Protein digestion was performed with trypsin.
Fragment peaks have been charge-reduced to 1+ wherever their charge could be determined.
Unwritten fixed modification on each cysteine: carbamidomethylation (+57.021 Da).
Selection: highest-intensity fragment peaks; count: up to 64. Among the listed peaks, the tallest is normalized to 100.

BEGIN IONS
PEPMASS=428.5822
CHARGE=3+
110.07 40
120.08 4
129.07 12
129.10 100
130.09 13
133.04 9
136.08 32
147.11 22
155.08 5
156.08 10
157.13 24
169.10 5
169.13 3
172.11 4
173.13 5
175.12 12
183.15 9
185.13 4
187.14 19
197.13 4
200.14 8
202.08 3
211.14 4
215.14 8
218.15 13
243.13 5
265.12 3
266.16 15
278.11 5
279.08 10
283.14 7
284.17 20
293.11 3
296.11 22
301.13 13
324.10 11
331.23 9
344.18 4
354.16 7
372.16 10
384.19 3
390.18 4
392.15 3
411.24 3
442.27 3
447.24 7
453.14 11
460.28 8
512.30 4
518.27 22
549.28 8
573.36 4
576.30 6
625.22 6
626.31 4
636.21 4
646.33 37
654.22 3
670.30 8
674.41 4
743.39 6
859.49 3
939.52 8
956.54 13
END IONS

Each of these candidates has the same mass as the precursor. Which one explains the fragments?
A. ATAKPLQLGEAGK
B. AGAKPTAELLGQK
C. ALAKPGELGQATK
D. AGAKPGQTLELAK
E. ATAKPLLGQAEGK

Answer: D

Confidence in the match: 99%
Ion assignments:
129.07 → b2
129.10 → y1-H2O
130.09 → y1-NH3
147.11 → y1
172.11 → a3
200.14 → y2-H2O
218.15 → y2
331.23 → y3
442.27 → y4-H2O
460.28 → y4
573.36 → y5
674.41 → y6
859.49 → y8
939.52 → y9-NH3
956.54 → y9